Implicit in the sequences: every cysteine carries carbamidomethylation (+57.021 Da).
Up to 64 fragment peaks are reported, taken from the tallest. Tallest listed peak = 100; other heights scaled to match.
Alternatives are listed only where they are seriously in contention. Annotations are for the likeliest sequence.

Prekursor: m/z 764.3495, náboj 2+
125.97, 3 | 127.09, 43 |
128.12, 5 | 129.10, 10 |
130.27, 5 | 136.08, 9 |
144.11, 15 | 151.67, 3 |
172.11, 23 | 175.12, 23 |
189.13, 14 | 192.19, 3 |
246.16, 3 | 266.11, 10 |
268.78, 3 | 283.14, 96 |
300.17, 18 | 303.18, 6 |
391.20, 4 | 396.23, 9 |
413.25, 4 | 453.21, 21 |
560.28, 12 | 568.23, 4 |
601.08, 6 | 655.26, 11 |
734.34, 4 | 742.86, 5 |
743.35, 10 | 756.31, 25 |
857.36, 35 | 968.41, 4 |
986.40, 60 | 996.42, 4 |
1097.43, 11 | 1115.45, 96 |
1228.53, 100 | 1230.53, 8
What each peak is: 136.08 is imm. Y, 144.11 is a1, 175.12 is y1, 283.14 is b2-NH3, 300.17 is b2, 396.23 is b3-NH3, 413.25 is b3, 453.21 is y3, 568.23 is y4, 655.26 is y5, 756.31 is y6, 857.36 is y7, 968.41 is y8-H2O, 986.40 is y8, 1097.43 is y9-H2O, 1115.45 is y9, 1228.53 is y10
Sequence: K[+43.0058]QIEETTSDYDR (good, 85%); or [+43.0058]-KQIEETTSDYDR (speculative, 5%)
These differ only in where the modification sits.
Mods: carbamylation on K1
Elemental formula: C62H98N18O27
Precursor mass error: -0.3 ppm
Matched intensity: 75%
Backbone bonds with an ion: 9 of 11
Protein: Chaperonin GroEL (groEL, P30718)
Protein positions: 351-362
Organism: Pseudomonas aeruginosa
Order not shown by the fragments: K1-Q2, Y10-D11

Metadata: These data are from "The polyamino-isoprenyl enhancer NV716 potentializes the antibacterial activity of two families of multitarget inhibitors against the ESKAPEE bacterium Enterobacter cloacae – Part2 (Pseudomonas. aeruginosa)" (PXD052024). The sample was obtained from Pseudomonas aeruginosa BWHPSA046. Recorded for this sample: strain: PAO1; material: total cell lysate; extract: streptavidin enrichment of desthiobiotin-clicked proteins. Digestion was done with trypsin. Instrument used: Q Exactive Plus. Fragment peaks have been charge-reduced to 1+ wherever their charge could be determined.